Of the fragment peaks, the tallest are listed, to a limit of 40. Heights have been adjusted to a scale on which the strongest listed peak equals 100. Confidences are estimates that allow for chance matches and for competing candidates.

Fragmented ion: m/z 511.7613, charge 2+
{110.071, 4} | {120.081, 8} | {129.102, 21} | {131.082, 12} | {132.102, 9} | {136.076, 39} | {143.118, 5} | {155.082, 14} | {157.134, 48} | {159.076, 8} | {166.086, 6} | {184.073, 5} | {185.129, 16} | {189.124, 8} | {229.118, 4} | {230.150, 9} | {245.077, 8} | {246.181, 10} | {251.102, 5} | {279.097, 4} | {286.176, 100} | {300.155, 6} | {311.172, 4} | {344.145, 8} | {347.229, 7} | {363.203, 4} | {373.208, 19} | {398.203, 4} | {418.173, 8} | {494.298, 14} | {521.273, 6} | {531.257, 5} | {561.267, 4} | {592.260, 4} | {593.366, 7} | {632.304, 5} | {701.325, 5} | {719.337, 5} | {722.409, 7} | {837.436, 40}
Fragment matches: 131.08 = a_2 | 132.10 = y_1 | 136.08 = immonium Y | 155.08 = internal-PG | 159.08 = b_2 | 189.12 = y_2 | 286.18 = y_3 | 373.21 = y_4 | 418.17 = b_5-18 | 531.26 = b_6-18 | 632.30 = b_7-18 | 719.34 = b_8-18
ID: SAYGGLTSPGL
Probability correct: 99%
Modified residues: none
Calculated mass: 1021.5080 Da
Precursor error: +0.0 ppm
Matched intensity: 46%
Bonds covered: 5 of 10
Protein: Keratin, type II cytoskeletal 8 (KRT8, P05787)
Measured neutral mass: 1021.508 Da
Probably mixed in: ALDEVFTKV, charge 2, m/z 511.28; its peaks: 185.13 = b_2 | 246.18 = y_2 | 300.16 = b_3 | 347.23 = y_3 | 494.30 = y_4 | 593.37 = y_5 | 722.41 = y_6 | 837.44 = y_7

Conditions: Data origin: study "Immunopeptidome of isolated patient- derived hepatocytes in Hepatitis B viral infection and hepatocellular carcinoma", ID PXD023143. Organism: Homo sapiens. Sample conditions: extract: HLA-I bound peptides (immunoprecipitation). Take into account that no protease digestion was applied to these peptides. Tandem mass spectra were obtained on Orbitrap Fusion Lumos by means of HCD fragmentation.